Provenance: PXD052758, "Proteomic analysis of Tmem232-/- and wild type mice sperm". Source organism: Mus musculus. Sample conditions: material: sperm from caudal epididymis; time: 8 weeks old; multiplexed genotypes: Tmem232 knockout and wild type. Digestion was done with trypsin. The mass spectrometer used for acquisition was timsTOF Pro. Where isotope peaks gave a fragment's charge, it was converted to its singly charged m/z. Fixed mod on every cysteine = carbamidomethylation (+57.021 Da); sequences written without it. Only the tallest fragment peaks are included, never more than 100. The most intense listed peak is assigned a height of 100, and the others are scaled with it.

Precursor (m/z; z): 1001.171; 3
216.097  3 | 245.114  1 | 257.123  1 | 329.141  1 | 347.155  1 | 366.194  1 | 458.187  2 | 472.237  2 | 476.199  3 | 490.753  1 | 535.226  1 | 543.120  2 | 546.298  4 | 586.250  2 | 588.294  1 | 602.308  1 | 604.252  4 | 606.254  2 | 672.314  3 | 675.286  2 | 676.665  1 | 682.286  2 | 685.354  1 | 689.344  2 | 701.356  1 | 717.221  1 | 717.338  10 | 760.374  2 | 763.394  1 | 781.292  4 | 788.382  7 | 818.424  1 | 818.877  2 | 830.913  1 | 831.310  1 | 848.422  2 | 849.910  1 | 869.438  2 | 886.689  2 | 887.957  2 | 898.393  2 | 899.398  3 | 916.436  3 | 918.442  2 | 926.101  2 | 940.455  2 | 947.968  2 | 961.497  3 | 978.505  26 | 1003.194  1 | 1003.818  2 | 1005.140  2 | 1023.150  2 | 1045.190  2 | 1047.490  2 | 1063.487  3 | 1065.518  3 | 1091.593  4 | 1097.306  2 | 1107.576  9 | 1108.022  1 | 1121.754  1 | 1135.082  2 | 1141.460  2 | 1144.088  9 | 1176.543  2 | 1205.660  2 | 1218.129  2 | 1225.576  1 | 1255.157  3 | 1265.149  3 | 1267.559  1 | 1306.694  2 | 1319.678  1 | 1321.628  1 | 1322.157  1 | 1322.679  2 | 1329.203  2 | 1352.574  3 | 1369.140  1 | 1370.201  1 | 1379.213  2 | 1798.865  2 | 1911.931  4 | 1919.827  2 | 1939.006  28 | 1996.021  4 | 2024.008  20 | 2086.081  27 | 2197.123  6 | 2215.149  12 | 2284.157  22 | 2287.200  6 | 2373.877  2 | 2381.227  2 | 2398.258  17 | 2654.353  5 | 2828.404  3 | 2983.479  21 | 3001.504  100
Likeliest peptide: SSATEQLAQFPENHGVTILPSNLYQTR (prob. 0.90)
Mods: none | Chemical formula: C131H205N37O44 | Monoisotopic mass: 3000.4941 Da | Matched intensity: 61% | From protein: Leucine rich repeat containing 37 (Lrrc37, A2A9H6) | Protein positions: 460-486 | Neutral mass: 3000.491 Da
What each peak is: 329.141 (b4-H2O), 347.155 (b4), 458.187 (b5-H2O), 476.199 (b5), 535.226 (internal PENHG), 546.298 (y9 2+), 586.250 (b6-H2O), 604.252 (b6), 689.344 (a7), 717.338 (b7), 788.382 (b8), 899.398 (b9-NH3), 916.436 (b9), 961.497 (y17-NH3 2+), 978.505 (y8), 1091.593 (y9), 1107.576 (y19 2+), 1218.129 (b23 2+), 1255.157 (y22-NH3 2+), 1319.678 (y23-NH3 2+), 1370.201 (y24-NH3 2+), 1939.006 (y17), 1996.021 (a19), 2024.008 (b19), 2086.081 (y18), 2197.123 (y19-NH3), 2381.227 (y21-NH3), 2398.258 (y21), 3001.504 (p)